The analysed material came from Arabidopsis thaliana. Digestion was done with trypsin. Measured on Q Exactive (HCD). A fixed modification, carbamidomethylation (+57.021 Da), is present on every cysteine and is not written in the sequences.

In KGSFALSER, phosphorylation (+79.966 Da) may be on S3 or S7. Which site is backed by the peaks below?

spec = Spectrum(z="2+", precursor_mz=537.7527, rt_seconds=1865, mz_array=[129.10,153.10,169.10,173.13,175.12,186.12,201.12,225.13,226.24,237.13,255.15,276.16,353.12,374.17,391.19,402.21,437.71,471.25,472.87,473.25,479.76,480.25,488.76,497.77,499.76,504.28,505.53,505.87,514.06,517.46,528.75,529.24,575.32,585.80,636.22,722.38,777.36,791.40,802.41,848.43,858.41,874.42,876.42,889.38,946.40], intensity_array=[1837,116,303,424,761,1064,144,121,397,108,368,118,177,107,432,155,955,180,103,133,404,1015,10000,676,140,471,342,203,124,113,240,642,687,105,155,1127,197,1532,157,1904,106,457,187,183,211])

Fits S3, not S7: y4 at 504.28, y5 at 575.32 and y6 at 722.38. The location is S3: KGS(+79.97)FALSER.

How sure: confident
Ions assigned: 169.10 (b2-17) | 173.13 (int. LS-28) | 175.12 (y1) | 186.12 (b2) | 201.12 (int. LS) | 255.15 (b3-98) | 353.12 (b3) | 374.17 (y3-17) | 391.19 (y3) | 402.21 (b4-98) | 473.25 (b5-98) | 488.76 (precursor-98^2) | 504.28 (y4) | 528.75 (precursor-18^2) | 529.24 (precursor-17^2) | 575.32 (y5) | 722.38 (y6) | 791.40 (y7-98) | 802.41 (b8-98) | 848.43 (y8-98) | 889.38 (y7) | 946.40 (y8)